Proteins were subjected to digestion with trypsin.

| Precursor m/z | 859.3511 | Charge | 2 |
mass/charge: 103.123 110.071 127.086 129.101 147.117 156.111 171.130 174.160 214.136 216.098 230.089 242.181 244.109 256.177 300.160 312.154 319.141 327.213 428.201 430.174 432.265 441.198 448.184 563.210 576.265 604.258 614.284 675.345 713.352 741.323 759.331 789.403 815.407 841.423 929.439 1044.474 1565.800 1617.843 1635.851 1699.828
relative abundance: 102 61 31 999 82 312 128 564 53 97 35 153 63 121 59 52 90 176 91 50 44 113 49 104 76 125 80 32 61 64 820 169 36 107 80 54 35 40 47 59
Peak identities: 759.331 is y6, 604.258 is internal PVDEY, 441.198 is internal PVDE, 563.210 is y4, 216.098 is b2, 319.141 is y2, 929.439 is y8, 741.323 is y6-H2O, 110.071 is immonium H, 1044.474 is y9, 312.154 is internal PVD, 430.174 is y3-H2O, 448.184 is y3
Possible sequences: {"TNNDNDDGIPVDEYH": "99%"}
Modifications: none
Chemical formula: C70H100N20O31
Mass error: +0.8 ppm
Backbone bonds with an ion: 7 of 14
Neutral mass: 1716.688 Da
Peptide ends: one end was not made by the enzyme
Stretches of unproven order: T1-N2, N3-D6, G8-I9, P10-V11, Y14-H15